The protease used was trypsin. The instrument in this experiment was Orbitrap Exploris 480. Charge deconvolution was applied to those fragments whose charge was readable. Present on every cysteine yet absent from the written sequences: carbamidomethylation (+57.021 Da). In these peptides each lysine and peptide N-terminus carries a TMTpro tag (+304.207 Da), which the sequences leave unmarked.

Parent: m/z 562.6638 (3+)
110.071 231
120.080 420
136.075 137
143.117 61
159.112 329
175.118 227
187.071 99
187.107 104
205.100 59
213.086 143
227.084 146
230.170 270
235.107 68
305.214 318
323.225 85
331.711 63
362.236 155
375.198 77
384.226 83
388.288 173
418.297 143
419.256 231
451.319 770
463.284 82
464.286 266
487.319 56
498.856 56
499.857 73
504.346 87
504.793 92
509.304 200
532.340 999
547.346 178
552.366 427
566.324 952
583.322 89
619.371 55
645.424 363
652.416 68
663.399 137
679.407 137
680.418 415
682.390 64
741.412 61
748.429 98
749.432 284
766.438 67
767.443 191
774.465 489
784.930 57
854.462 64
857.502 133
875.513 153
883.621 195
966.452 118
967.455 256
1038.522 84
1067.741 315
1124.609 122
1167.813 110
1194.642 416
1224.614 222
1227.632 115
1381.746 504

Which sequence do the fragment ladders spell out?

Converting the precursor at m/z 562.6638 (3+) to neutral mass gives 1684.970 Da.

y series, read from the C-terminus, beginning at water plus a proton (19.018):
y1 451.319: +432.301 = K(+304.21)
y2 552.366: +101.047 = T
y3 680.418: +128.052 = Q
The last y ion falls 1005.56 short of MH+, which corresponds to a gap of unknown composition

b series, N-terminal residue first, counted from a proton (1.007):
b1 419.256: +418.249 = N with the terminal +304.21
b2 532.340: +113.084 = L/I
b3 645.424: +113.084 = L/I
b4 774.465: +129.041 = E
b5 875.513: +101.048 = T

The complement of y 680.418 lies 131.05 from b 875.513: M

The sequence assigned to this spectrum is NLIETMQTK, and its computed mass is 1684.968 Da. These steps cannot tell L from I.

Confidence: very strong
Peak identities:
b(2) 532.340
y(1) 451.319
b(4) 774.465
y(2) 552.366
y(3) 680.418
b(3) 645.424
whole tag 305.214
b(1) 419.256
b(5) 875.513
y(3)-NH3 663.399
b(5)-H2O 857.502
a(2) 504.346
y(3)-H2O^2 331.711